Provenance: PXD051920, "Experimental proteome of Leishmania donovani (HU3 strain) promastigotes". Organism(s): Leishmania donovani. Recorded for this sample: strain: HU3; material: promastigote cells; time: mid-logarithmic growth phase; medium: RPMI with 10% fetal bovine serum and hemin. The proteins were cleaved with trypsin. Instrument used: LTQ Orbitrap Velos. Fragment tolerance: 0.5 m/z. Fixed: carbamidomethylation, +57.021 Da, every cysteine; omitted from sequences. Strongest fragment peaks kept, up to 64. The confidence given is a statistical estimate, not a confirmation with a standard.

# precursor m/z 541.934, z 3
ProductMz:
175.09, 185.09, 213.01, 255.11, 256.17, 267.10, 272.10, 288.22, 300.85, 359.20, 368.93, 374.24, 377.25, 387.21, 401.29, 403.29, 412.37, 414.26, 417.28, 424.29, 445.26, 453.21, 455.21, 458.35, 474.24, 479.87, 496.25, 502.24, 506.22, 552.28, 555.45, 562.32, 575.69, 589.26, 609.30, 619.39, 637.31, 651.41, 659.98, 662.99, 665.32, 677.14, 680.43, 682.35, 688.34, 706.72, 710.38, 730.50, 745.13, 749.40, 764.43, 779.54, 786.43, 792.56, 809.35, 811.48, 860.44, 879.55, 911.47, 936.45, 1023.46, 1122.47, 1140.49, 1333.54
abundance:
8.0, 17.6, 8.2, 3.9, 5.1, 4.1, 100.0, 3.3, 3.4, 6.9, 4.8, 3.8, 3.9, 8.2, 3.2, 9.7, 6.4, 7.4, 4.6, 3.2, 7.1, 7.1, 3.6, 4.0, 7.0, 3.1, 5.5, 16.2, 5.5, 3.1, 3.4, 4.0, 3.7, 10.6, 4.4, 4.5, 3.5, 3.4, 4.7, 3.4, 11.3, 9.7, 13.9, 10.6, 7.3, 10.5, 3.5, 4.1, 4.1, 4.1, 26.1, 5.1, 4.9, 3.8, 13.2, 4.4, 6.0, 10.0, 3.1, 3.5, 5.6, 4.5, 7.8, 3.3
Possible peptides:
1. LVDTHVVDGWDDPR [99%]
Mods: none
Elemental formula: C71H106N20O24
Theoretical neutral mass: 1622.7689 Da
Cleavages seen: 9 of 13
Peak identities: 175.09: y1; 185.09: a2; 255.11: y2-NH3; 272.10: y2; 387.21: y3; 401.29: a4; 502.24: y4; 589.26: y10-H2O 2+; 619.39: b11 2+; 665.32: b6; 677.14: b12 2+; 688.34: y5; 706.72: y12 2+; 764.43: b7; 860.44: y7; 879.55: b8; 936.45: b9; 1122.47: b10